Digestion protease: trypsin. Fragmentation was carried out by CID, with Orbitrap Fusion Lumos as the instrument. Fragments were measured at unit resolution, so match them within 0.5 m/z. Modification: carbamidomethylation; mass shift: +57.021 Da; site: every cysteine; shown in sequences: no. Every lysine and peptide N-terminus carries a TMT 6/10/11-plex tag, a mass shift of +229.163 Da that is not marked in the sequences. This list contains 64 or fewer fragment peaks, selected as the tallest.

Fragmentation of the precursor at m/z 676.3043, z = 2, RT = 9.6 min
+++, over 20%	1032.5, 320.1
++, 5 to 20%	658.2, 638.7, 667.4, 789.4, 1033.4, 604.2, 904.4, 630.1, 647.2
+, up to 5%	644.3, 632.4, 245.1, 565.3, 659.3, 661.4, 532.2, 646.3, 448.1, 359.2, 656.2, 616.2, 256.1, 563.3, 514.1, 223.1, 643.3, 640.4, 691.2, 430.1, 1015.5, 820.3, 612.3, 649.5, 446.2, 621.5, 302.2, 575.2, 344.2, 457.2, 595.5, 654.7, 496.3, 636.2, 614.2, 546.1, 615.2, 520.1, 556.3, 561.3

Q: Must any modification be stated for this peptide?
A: Yes. The peptide carries the following: oxidation on M9.

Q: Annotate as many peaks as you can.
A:
320.1 y3
448.1 y4
563.3 y5
532.2 b3
661.4 b4
789.4 b5
904.4 b6
1032.5 b7
644.3 b4-NH3
667.4 prec-H2O++
1033.4 b7 M+1

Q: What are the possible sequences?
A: {"NTSEQDQPM(+15.99)G": "firm, 99%"}